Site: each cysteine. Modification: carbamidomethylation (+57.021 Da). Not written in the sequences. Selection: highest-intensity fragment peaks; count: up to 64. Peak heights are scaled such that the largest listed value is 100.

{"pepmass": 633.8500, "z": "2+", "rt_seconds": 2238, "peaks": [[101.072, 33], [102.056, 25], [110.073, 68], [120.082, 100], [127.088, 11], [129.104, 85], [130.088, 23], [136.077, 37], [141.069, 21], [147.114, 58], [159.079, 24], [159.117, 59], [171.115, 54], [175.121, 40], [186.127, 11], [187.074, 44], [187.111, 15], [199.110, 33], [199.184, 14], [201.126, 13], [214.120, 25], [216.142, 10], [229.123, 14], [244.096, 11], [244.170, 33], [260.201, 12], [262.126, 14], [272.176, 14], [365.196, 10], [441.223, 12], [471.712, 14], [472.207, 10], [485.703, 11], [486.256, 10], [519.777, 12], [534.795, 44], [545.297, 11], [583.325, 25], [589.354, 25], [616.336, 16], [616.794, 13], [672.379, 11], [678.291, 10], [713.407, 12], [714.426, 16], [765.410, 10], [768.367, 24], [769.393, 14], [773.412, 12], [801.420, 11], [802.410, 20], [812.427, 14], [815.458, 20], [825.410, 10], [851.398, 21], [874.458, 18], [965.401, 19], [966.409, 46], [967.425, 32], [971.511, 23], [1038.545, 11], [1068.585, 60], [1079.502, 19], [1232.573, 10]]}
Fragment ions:
m/z 147.114: y1 +K
m/z 260.201: y2 +I
m/z 672.379: y5 +PEW
m/z 773.412: y6 +T
m/z 874.458: y7 +T
m/z 971.511: y8 +P
m/z 486.256: y8(2+)
m/z 1068.585: y9 +P
m/z 534.795: y9(2+)
m/z 583.325: y10(2+) +P
m/z 199.110: b2 +TP
m/z 129.104: y1-H2O
m/z 130.088: y1-NH3
m/z 171.115: a2
m/z 102.056: E immonium
ID: TPPPTTPEWIK, 99%
Modifications: none | Calculated mass: 1265.6656 Da | Precursor mass error: +15.7 ppm | Matched intensity: 32% | Cleavages seen: 8 of 10 | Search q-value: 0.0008 | Species: Homo sapiens | Peptide ends: one end was not made by the enzyme | Order not shown by the fragments: P7-W9

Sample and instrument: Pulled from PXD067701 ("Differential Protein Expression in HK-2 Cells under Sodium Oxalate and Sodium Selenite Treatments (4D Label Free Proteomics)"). Sampled organism(s): Homo sapiens. The sample: strain: HK-2; material: cells. Proteolytic enzyme: trypsin. Spectra from Q Exactive, fragmentation method HCD.